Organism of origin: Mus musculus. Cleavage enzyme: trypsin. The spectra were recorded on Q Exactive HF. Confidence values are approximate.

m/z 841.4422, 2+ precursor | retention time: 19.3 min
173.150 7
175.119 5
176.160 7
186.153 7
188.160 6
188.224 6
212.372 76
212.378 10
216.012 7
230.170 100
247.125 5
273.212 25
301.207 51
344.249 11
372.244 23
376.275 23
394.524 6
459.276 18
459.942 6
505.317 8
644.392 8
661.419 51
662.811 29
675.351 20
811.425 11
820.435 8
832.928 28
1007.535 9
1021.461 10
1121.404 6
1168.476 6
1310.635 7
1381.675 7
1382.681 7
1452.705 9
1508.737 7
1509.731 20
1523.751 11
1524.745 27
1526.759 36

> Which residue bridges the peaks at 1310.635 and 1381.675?
The separation is 71.040, consistent with alanine (A) at residue mass 71.037.

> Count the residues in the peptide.
12 residues in total.

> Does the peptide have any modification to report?
Yes. Reportable: a TMT 6/10/11-plex tag on the N-terminus and a TMT 6/10/11-plex tag on K12.

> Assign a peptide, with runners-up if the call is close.
(+229.16)-AASSESSGDREK(+229.16)
Match probability: 99%

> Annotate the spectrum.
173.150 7 ?
175.119 5 ?
176.160 7 ?
186.153 7 ?
188.160 6 ?
188.224 6 ?
212.372 76 ?
212.378 10 ?
216.012 7 ?
230.170 100 whole tag
247.125 5 ?
273.212 25 a1
301.207 51 b1
344.249 11 a2
372.244 23 b2
376.275 23 y1
394.524 6 ?
459.276 18 b3
459.942 6 ?
505.317 8 y2
644.392 8 y3-NH3
661.419 51 y3
662.811 29 ?
675.351 20 b5
811.425 11 ?
820.435 8 ?
832.928 28 precursor-NH3²⁺
1007.535 9 y7
1021.461 10 b9
1121.404 6 ?
1168.476 6 ?
1310.635 7 y10
1381.675 7 y11
1382.681 7 y11 13C
1452.705 9 ?
1508.737 7 ?
1509.731 20 ?
1523.751 11 ?
1524.745 27 ?
1526.759 36 ?

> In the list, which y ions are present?
y1, y2, y3, y7, y10 and y11.

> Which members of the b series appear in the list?
b1, b2, b3, b5 and b9.